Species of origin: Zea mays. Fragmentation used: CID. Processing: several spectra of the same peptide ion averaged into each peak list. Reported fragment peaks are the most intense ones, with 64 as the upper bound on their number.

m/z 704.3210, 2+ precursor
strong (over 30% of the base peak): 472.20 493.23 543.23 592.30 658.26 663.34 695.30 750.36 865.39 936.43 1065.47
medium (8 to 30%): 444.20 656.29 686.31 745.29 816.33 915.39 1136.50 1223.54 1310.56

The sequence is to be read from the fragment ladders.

Precursor m/z = 704.3210, charge = 2+, neutral mass = 1406.627 Da.

y ions: C-terminus first, starting mass water plus a proton (19.018):
y 493.23: +474.21 = a gap, not read here
y 592.30: +99.07 = V
y 663.34: +71.04 = A
y 750.36: +87.02 = S
y 865.39: +115.03 = D
y 936.43: +71.04 = A
y 1065.47: +129.04 = E
y 1136.50: +71.03 = A
y 1223.54: +87.04 = S
y 1310.56: +87.02 = S
From the final y ion to the full peptide (MH+): 97.07 = P

Beginning at a proton (1.007), read the b ions from the N-terminus:
b 472.20: +471.19 = a gap, not read here
b 543.23: +71.03 = A
b 658.26: +115.03 = D
b 745.29: +87.03 = S
b 816.33: +71.04 = A
b 915.39: +99.06 = V
How far from the last b ion to MH+ minus water? 474.23 = a gap, not read here

Sequence with mass gaps: PSSAEADSAV{474.21}.

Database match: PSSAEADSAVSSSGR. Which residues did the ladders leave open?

Gap 474.21 -> SSSGR (474.219)
Peptide mass: 1406.627 Da (calculated).

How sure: 0.99
Peak identities:
- 444.20: a5
- 472.20: b5
- 493.23: y5
- 543.23: b6
- 592.30: y6
- 658.26: b7
- 663.34: y7
- 695.30: precursor-H2O++
- 745.29: b8
- 750.36: y8
- 816.33: b9
- 865.39: y9
- 915.39: b10
- 936.43: y10
- 1065.47: y11
- 1136.50: y12
- 1223.54: y13
- 1310.56: y14